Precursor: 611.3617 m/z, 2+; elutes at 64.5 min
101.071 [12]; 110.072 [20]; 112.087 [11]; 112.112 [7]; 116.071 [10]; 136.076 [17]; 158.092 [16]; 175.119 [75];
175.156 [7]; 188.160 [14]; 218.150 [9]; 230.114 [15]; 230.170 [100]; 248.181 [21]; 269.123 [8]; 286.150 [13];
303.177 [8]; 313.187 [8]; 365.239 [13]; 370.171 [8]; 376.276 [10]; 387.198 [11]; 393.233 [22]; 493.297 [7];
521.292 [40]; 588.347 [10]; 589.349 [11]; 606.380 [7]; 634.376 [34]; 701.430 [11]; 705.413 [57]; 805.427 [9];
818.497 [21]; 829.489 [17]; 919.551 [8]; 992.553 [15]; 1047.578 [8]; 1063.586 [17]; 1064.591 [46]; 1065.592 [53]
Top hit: [+229.1629]-YQLAITQR
How sure: very strong, 99%
Calculated mass: 1220.7080 Da | Mass error: +0.7 ppm | Cleavages seen: 7 of 7 | Neutral mass: 1220.709 Da | Order taken from the database: none
Explained peaks:
101.07	imm. Q
112.09	imm. R-NH3
136.08	imm. Y
158.09	y1-NH3
175.12	y1
230.11	internal TQ
230.17	cleaved tag
286.15	y2-NH3
303.18	y2
313.19	internal QLA
365.24	a1
387.20	y3-NH3
393.23	b1
493.30	a2
521.29	b2
588.35	y5
606.38	a3
634.38	b3
701.43	y6
705.41	b4
818.50	b5
829.49	y7
919.55	b6

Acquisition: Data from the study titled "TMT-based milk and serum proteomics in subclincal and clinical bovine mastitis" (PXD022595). Taxonomy: Bos taurus. Conditions of this sample: material: serum. Digestion of the proteins employed trypsin. The instrument was Q Exactive.